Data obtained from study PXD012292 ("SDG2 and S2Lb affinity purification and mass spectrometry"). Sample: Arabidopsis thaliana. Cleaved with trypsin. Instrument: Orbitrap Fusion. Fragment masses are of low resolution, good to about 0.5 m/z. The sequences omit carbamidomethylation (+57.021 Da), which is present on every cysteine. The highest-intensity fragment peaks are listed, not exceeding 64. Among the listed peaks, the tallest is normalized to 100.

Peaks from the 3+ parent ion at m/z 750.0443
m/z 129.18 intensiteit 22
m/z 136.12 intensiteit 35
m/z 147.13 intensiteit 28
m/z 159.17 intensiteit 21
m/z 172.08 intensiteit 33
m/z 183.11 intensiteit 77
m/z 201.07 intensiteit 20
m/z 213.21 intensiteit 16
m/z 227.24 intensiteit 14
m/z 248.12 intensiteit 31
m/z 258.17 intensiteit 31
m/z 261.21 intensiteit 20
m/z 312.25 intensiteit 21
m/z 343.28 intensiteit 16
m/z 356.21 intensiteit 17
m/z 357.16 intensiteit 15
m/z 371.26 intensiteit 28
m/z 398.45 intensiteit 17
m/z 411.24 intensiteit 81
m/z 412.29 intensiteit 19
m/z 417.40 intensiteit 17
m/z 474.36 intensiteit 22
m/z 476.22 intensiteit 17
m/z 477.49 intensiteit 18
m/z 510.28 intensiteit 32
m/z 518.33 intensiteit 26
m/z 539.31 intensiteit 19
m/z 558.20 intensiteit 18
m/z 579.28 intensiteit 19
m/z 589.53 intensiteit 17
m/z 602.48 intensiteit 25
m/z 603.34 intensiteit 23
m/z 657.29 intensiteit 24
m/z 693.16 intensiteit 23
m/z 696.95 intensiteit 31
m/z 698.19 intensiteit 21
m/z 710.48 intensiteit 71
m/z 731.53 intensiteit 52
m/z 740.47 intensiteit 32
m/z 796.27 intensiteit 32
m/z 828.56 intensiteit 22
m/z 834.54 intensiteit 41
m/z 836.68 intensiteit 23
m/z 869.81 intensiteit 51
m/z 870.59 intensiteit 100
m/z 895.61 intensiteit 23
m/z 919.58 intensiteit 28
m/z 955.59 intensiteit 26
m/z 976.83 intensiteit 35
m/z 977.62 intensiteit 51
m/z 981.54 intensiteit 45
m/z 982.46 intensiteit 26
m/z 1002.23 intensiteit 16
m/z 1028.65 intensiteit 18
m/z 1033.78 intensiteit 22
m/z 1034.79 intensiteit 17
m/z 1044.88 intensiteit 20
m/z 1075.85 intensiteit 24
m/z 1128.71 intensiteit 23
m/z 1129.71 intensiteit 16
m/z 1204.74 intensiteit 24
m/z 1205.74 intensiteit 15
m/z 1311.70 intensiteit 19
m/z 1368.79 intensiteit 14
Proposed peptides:
  [+26.0157]-VGLDVFEEEPFMKPGLADTK | about even, 40%
Matched peaks:
mz,ion
147.13,y1
248.12,y2
1204.74,y11
796.27,y14²⁺
869.81,y15²⁺
919.58,y16²⁺
976.83,y17²⁺
1033.78,y18²⁺
183.11,b2
411.24,b4
510.28,b5
657.29,b6
710.48,b12²⁺
129.18,y1-H2O
412.29,b4+i
1205.74,y11+i